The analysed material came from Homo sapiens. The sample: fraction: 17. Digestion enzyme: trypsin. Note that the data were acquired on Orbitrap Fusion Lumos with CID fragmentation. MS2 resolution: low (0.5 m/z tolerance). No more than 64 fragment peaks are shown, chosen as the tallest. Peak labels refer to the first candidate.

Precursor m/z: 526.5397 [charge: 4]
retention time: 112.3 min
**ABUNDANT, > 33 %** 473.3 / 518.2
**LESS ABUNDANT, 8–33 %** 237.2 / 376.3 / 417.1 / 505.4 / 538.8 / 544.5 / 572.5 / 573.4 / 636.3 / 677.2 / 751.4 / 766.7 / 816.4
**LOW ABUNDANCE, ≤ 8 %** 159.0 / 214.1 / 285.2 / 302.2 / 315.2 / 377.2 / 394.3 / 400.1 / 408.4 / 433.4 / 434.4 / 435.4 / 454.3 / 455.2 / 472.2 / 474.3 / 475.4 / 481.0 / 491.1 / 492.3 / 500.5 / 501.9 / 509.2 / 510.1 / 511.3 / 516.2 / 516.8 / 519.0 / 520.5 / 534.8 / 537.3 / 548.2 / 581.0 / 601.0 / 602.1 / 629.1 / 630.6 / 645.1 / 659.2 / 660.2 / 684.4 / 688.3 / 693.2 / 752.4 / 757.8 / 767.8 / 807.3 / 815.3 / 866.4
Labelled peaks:
* 237.2 = y2 2+
* 376.3 = y1
* 377.2 = y1 iso1
* 473.3 = y2
* 474.3 = y2 iso1
* 572.5 = y3 or b8 2+
* 581.0 = y8 2+
* 636.3 = y9-NH3 2+ or y9-H2O 2+
* 645.1 = y9 2+
* 766.7 = b11 2+
* 816.4 = b12 2+
Top hit: [TMT6plex]-NNGNWQEALQFVPK[TMT6plex], 99%
Monoisotopic mass: 2102.1315 Da
Error: -0.8 ppm
Matched intensity: 28%
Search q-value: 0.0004
From protein: tRNA methyltransferase 10 homolog C (TRMT10C, Q7L0Y3)
Stretches of unproven order: N1-W5, E7-F11